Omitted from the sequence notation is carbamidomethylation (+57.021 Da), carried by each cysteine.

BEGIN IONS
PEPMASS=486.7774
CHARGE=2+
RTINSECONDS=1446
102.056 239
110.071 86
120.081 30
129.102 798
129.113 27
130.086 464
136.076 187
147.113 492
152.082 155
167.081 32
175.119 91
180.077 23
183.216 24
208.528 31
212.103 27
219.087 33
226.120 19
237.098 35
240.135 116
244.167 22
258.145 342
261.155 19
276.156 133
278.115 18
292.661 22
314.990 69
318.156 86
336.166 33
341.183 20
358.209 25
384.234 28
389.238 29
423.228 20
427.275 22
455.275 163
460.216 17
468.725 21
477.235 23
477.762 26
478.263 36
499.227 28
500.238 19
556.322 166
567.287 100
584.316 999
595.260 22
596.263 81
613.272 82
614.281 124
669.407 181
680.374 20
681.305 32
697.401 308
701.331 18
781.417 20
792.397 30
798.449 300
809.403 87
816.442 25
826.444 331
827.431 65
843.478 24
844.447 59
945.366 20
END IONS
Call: RINAEIEK
Posterior probability: 0.99
Elemental formula: C41H73N13O14
Calculated monoisotopic mass: 971.5400 Da
Precursor mass error: +0.3 ppm
Backbone bonds with an ion: 6 of 7
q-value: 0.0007
From protein: Guanine nucleotide-binding protein subunit alpha-11 (GNA11, P29992)
Organism: Homo sapiens
Measured neutral mass: 971.540 Da
Peak annotations: 147.113 = y(1); 276.156 = y(2); 389.238 = y(3); 816.442 = y(7); 384.234 = b(3); 455.275 = b(4); 584.316 = b(5); 292.661 = b(5)(2+); 697.401 = b(6); 826.444 = b(7); 129.102 = y(1)-H2O; 130.086 = y(1)-NH3; 258.145 = y(2)-H2O; 798.449 = y(7)-H2O; 567.287 = b(5)-NH3; 680.374 = b(6)-NH3; 809.403 = b(7)-NH3; 129.113 = a(1); 427.275 = a(4); 556.322 = a(5); 669.407 = a(6); 478.263 = precursor-NH3(2+); 102.056 = imm E

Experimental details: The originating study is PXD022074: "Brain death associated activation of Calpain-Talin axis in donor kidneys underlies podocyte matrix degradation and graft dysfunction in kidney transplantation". Sample from Homo sapiens. The sample: run type: fraction series; material: kidney cortex biopsy, pooled; fraction: gel slice 16. The proteins had been digested by trypsin. Note that the instrument was Q Exactive HF.